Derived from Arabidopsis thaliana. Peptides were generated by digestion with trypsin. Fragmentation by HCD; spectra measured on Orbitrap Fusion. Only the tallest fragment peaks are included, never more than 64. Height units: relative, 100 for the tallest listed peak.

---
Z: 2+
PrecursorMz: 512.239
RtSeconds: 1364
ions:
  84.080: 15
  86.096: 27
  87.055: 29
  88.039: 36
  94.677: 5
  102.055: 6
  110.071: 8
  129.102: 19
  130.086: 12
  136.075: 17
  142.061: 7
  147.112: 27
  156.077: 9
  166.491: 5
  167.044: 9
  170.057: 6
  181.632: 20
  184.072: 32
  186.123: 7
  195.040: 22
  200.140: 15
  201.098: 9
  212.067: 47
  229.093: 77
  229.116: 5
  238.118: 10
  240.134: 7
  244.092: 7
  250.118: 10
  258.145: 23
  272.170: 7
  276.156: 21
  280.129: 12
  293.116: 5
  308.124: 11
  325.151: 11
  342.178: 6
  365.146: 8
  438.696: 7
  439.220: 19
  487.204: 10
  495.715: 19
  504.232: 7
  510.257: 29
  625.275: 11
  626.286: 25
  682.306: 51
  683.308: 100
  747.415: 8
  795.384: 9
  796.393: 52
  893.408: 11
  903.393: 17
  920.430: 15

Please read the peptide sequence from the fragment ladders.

With m/z 512.239 and charge 2+, the precursor has a neutral mass of 1022.463 Da.

y series, C-terminal end first, starting from the mass of water plus a proton (19.018):
y1 147.112: +128.094 = K
y2 276.156: +129.044 = E
y3 439.220: +163.064 = Y
y4 510.257: +71.037 = A
y6 682.306: +172.049 = a gap that may be D + G (this step gives no order)
y7 795.384: +113.078 = L/I
The last y ion falls 228.09 short of MH+, which corresponds to a gap that may be M + P, or N + N (this step gives no order)

b series from the N-terminal end, starting value H+ (1.007):
b2 229.093: +228.086 = a gap that may be M + P, or N + N (this step gives no order)
b3 342.178: +113.085 = L/I

That gives <gap 228.086>L<gap 172.049>AYEK; these steps do not settle the rest. Any L could be I.

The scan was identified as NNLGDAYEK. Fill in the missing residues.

228.086 Da is NN, whose residues add up to 228.086.
172.049 Da is GD, whose residues add up to 172.048.
Total: 1022.467 Da calculated, 1022.463 Da from the precursor.

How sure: almost certain, 99%
What each peak is: imm(K-NH3) 84.080 | imm(L/I) 86.096 | a1 87.055 | imm(D) 88.039 | imm(E) 102.055 | y1-H2O 129.102 | y1-NH3 130.086 | imm(Y) 136.075 | y1 147.112 | a2 201.098 | b2-NH3 212.067 | b2 229.093 | int(GDA) 244.092 | y2-H2O 258.145 | y2 276.156 | int(YE) 293.116 | b3-NH3 325.151 | b3 342.178 | y3 439.220 | y4 510.257 | y6 682.306 | y7 795.384